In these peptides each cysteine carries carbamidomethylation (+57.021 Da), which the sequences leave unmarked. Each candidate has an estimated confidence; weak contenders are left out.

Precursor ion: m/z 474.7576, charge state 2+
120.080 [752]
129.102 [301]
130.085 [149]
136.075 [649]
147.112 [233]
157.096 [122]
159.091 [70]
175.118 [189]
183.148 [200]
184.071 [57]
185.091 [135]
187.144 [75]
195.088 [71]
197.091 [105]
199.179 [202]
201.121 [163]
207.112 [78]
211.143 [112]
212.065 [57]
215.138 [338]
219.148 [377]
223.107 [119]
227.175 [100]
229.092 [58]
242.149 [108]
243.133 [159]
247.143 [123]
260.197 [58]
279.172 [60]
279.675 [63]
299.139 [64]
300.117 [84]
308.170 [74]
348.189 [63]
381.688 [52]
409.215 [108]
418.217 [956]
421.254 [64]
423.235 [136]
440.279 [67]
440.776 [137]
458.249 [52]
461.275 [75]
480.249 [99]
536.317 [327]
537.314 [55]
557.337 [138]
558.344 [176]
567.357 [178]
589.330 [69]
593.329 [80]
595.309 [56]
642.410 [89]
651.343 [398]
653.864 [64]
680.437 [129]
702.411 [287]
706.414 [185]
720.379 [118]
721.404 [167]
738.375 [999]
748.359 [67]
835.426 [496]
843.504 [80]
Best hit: LPSDIFTR - fairly confident, 90%
PTMs: none
Calculated mass: 947.5076 Da
Precursor mass error: -7.4 ppm
Share of listed intensity explained: 44%
Backbone bonds with an ion: 6 of 7
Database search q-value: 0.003
Stretches of unproven order: F6-T7
Assignments:
ion	m/z
y1 +R	175.12
y3 +FT	423.24
y4 +I	536.32
y5 +D	651.34
y6 +S	738.38
y7 +P	835.43
y7^2+	418.22
b2 +LP	211.14
y7-18^2+	409.22
a2	183.15
internal PS-28	157.10
internal PS	185.09
internal PSD	300.12
immonium F	120.08

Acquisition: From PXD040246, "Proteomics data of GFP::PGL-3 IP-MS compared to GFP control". In terms of species, the sample is from Caenorhabditis elegans. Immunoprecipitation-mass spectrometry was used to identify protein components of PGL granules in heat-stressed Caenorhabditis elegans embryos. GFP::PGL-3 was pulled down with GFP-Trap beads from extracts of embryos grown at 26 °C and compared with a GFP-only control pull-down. The sample: material: embryos; treatment: heat stress (26 °C); extract: GFP-Trap immunoprecipitation. Digestion: trypsin. The fragmentation method was HCD, and the measurements were made on Orbitrap Exploris 480.